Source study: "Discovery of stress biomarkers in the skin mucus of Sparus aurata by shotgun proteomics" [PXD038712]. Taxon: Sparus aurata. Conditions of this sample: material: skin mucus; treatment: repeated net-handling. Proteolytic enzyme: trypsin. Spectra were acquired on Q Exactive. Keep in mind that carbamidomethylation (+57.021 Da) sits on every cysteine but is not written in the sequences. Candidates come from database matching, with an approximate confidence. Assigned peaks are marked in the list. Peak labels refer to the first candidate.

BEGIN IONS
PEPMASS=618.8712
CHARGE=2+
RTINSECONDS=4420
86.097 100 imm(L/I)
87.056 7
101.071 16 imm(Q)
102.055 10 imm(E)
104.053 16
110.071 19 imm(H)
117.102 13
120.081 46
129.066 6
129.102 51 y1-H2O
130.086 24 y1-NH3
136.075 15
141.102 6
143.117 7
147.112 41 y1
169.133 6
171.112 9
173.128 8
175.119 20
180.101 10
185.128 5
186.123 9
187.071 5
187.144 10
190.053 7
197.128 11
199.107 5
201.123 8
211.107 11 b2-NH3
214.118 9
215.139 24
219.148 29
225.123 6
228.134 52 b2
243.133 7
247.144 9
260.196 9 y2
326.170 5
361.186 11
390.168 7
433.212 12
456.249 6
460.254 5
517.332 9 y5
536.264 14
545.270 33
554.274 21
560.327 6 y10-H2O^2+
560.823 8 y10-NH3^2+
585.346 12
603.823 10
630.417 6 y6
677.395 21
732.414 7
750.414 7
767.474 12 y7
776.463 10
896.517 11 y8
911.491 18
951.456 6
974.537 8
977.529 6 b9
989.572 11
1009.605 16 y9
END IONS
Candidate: VQIEHISGLIK
Probability correct: 0.99
PTMs: none; Precursor error: +3.3 ppm; Share of listed intensity explained: 43%; Bonds covered: 7 of 10; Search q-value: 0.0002; Source protein: Proteasome 26S subunit, non-ATPase 11b (PSMD11, A0A671XNT5); Location: 345-355; Organism: Sparus aurata; Residues the ladder does not order: V1-Q2, S7-L9